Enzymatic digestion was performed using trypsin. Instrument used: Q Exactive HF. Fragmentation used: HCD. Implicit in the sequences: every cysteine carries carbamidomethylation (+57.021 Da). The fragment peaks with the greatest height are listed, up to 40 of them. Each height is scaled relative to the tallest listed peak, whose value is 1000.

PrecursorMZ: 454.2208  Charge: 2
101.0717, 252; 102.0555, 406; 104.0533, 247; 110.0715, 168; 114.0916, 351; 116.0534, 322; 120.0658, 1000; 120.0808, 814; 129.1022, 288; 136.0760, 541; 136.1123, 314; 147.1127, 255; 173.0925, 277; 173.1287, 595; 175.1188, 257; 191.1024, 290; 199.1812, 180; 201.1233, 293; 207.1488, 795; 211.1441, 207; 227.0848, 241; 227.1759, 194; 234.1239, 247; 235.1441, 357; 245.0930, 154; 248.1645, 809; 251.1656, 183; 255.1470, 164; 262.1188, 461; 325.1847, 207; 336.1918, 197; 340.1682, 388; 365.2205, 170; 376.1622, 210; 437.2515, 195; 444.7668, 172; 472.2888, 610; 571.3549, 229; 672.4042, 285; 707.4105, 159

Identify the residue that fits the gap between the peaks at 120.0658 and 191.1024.
The residue mass of alanine (A) is 71.0371, which matches the gap of 71.0366.

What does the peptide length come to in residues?
8 residues in total.

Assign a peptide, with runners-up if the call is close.
NFNPLMAT, probable, 95%

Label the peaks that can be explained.
ion	m/z
y1-H2O	102.0555
M immonium	104.0533
y1	120.0658
F immonium	120.0808
y2-H2O	173.0925
y2	191.1024
a2	234.1239
b2-NH3	245.0930
b2	262.1188
internal-NPL	325.1847
b3	376.1622

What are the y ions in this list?
y1 and y2.

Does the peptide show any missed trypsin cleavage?
None.